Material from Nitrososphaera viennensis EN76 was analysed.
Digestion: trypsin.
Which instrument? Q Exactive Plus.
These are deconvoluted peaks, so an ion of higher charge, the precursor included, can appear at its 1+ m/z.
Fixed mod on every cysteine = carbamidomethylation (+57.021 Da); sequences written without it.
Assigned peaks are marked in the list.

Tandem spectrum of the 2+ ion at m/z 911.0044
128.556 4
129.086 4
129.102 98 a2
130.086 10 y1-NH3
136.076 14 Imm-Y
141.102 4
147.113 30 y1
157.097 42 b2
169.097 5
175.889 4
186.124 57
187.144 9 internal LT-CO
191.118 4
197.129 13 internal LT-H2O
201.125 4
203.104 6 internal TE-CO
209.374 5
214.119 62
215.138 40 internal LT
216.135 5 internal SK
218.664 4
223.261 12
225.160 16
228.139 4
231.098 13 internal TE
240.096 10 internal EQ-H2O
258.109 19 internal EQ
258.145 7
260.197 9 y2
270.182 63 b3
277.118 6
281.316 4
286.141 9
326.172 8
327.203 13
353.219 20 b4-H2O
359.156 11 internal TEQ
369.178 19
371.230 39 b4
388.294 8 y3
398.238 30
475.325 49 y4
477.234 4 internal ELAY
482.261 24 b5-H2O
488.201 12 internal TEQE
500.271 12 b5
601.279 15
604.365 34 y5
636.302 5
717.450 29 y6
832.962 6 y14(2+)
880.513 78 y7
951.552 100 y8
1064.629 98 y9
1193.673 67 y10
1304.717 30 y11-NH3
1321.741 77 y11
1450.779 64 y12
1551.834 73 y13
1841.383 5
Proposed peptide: GVLTEQELAYLESKLK - 0.99
Matched intensity: 80%; Source protein: Phosphoribosylformylglycinamidine synthase subunit PurL (purL, A0A060HNR8); Protein's organism: Nitrososphaera viennensis; Precursor neutral mass: 1819.994 Da